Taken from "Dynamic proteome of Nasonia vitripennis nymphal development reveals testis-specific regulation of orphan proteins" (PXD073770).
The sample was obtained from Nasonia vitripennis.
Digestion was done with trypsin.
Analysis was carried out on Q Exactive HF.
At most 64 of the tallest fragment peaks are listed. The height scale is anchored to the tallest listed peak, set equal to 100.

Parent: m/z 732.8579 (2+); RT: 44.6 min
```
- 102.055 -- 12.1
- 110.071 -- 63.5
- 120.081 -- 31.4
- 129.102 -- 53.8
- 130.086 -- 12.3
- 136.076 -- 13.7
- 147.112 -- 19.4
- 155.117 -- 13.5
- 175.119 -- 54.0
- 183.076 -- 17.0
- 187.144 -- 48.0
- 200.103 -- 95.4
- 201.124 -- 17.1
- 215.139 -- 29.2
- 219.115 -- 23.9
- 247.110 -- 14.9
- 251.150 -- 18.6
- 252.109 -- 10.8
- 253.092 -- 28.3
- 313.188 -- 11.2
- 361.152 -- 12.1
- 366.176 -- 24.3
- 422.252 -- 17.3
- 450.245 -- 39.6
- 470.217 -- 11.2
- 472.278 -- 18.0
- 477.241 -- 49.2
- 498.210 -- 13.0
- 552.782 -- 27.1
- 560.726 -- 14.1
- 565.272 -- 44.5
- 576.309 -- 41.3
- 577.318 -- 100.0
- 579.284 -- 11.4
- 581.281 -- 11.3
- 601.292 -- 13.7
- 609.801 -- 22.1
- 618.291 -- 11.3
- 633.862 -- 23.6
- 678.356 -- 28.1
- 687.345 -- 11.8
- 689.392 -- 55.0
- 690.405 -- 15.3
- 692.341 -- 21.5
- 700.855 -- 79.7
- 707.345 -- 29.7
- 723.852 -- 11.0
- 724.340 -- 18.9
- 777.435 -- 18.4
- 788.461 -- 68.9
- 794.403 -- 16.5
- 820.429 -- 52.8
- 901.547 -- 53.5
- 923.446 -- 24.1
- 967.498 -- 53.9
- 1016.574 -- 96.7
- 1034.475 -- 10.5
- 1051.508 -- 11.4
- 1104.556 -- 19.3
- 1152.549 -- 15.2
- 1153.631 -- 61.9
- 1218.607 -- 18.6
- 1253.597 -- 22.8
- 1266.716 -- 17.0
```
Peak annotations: 102.055 [E immonium]; 110.071 [H immonium]; 120.081 [F immonium]; 175.119 [y1]; 219.115 [a2]; 247.110 [b2]; 361.152 [b3]; 450.245 [y3]; 470.217 [a4]; 498.210 [b4]; 552.782 [y8++]; 579.284 [y4]; 581.281 [b5-CH4SO]; 601.292 [y9-NH3++]; 609.801 [y9++]; 700.855 [parent-CH4SO++]; 707.345 [y5]; 723.852 [parent-H2O++]; 724.340 [parent-NH3++]; 820.429 [y6]; 967.498 [y7]; 1104.556 [y8]; 1218.607 [y9]
Best hit: M[Oxidation]VNHFIQEFQR
Match probability: 99%
Formula: C65H97N19O18S; Monoisotopic mass: 1463.6980 Da; Error: +2.2 ppm; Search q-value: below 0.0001; Taxon: Nasonia vitripennis